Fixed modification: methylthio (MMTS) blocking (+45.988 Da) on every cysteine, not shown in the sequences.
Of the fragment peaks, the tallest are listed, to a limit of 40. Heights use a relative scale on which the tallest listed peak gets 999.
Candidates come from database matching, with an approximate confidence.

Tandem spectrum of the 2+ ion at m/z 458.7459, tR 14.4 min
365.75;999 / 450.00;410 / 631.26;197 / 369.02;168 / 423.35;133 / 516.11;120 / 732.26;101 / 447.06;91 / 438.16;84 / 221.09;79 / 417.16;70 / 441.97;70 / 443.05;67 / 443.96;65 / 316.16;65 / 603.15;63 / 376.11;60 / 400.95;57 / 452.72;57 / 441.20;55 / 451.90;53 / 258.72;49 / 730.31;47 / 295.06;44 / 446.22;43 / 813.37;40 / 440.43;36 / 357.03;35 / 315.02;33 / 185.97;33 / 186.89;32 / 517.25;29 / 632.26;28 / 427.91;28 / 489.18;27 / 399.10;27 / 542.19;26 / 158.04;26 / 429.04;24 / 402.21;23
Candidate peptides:
#1 ADVDVNKR (prob. 0.99)
Modifications: none
Calculated monoisotopic mass: 915.4774 Da
Matched intensity: 61%
Backbone bonds with an ion: 5 of 7
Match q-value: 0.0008
From protein: Small ribosomal subunit protein uS13 (rps-18, O18240)
Residues: 48-55
Species: Caenorhabditis elegans
Order not fixed by the main ion series: N6-R8
Assignments: y1-NH3+ (158.04), y4++ (258.72), y5++ (316.16), y6++ (365.75), y3-H2O+ (399.10), b4+ (400.95), y3+ (417.16), y7++ (423.35), prec-H2O++ (450.00), y4+ (516.11), y4+ isotope (517.25), y5+ (631.26), y5+ isotope (632.26), y6+ (730.31)

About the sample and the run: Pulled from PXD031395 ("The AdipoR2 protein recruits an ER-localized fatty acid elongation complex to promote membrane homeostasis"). Organisms in this study: Caenorhabditis elegans and Homo sapiens. Sample details: material: whole worms; genotype: HA::PAQR-2 (endogenous tag); extract: anti-HA immunoprecipitate; method: Orbitrap Fusion, CID ion trap. Protein cleavage by trypsin. Note that fragmentation was by CID. The fragment scans are low resolution (about ±0.5 m/z).